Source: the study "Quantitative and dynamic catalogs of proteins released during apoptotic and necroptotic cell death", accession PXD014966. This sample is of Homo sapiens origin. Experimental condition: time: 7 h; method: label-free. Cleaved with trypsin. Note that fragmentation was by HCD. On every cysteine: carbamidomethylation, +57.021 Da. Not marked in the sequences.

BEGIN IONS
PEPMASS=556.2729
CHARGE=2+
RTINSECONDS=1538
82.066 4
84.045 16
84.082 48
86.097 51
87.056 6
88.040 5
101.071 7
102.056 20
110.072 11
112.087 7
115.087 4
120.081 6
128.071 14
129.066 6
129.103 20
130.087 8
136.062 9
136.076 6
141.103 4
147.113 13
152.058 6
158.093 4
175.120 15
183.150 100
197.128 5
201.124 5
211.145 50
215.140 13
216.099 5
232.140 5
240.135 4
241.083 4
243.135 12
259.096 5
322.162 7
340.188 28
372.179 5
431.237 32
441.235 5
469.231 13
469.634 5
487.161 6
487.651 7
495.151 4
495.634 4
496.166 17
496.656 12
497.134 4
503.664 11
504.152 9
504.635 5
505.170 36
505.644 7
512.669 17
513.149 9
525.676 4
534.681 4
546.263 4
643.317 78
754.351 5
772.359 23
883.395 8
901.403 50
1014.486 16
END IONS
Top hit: PLEEPDAQGR - 99%
Mods: none
Theoretical neutral mass: 1110.5306 Da
Precursor error: +0.6 ppm
Share of listed intensity explained: 62%
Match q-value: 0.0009
Source protein: Death-inducer obliterator 1 (DIDO1, Q9BTC0)
Peak assignments:
84.05,immonium E-H2O
86.10,immonium L/I
88.04,immonium D
101.07,immonium Q
102.06,immonium E
112.09,immonium R-NH3
158.09,y1-NH3+
175.12,y1+
183.15,a2+
211.15,b2+
215.14,internal-LE-CO
232.14,y2+
243.14,internal-LE
322.16,y6++
340.19,b3+
372.18,internal-LEE
431.24,y4+
441.24,a4+
469.23,b4+
546.26,y5+
643.32,y6+
754.35,y7-H2O+
772.36,y7+
883.40,y8-H2O+
901.40,y8+
1014.49,y9+